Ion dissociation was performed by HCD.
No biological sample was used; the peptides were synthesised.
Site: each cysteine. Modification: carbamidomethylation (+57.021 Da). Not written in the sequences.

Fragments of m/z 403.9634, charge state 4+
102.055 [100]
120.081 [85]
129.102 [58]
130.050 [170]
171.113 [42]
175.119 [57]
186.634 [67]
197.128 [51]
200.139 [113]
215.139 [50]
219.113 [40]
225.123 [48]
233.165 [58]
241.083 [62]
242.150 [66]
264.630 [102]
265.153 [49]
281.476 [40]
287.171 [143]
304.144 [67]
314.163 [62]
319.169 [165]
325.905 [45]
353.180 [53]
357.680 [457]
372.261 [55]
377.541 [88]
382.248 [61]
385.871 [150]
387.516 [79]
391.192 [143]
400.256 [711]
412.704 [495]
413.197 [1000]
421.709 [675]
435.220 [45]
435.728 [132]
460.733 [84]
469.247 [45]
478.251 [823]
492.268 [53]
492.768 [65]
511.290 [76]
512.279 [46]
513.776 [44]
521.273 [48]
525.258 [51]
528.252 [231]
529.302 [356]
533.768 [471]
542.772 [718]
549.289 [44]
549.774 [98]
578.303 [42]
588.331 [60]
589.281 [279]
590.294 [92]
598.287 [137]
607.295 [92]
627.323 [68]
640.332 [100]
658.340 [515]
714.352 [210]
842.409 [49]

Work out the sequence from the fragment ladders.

The precursor at m/z 403.9634 with charge 4+ has a neutral mass of 1611.824 Da.

y series, read from the C-terminus, beginning at water plus a proton (19.018):
y1 175.119: +156.101 = R
y3 391.192: +216.073 = a gap that fits D + T, or E + S (order open)
y4 528.252: +137.060 = H
y5 627.323: +99.071 = V
y6 714.352: +87.029 = S
y7 842.409: +128.057 = Q
Gap between the last y ion and the whole peptide (MH+): 770.42 = a gap that this step does not resolve

The b ions, taken from the N-terminus, build up from a proton (1.007):
b2 200.139: +199.132 = a gap that fits A + K (order open)
b3 287.171: +87.032 = S
b4 400.256: +113.085 = L/I
b5 529.302: +129.046 = E
b6 658.340: +129.038 = E

Joining the ladders at b 658.340 and y 842.409: 113.09 = L/I

So far the sequence reads {199.132}SLEELQSVH{216.073}R, with masses in place of the unread parts. Any L could be I.

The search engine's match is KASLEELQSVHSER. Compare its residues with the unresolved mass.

KA weighs 199.132, for the gap of 199.132.
SE weighs 216.075, for the gap of 216.073.
Calculated mass 1611.822 Da; observed 1611.824 Da.

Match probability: 99%
Marked peaks: 175.119 = y1; 391.192 = y3; 528.252 = y4; 264.630 = y4 2+; 627.323 = y5; 314.163 = y5 2+; 714.352 = y6; 357.680 = y6 2+; 842.409 = y7; 421.709 = y7 2+; 281.476 = y7 3+; 478.251 = y8 2+; 319.169 = y8 3+; 542.772 = y9 2+; 607.295 = y10 2+; 200.139 = b2; 287.171 = b3; 400.256 = b4; 529.302 = b5; 265.153 = b5 2+; 658.340 = b6; 412.704 = y7-H2O 2+; 413.197 = y7-NH3 2+; 469.247 = y8-H2O 2+; 533.768 = y9-H2O 2+; 598.287 = y10-H2O 2+; 382.248 = b4-H2O; 511.290 = b5-H2O; 640.332 = b6-H2O; 372.261 = a4; 242.150 = int(LQ); 102.055 = immonium E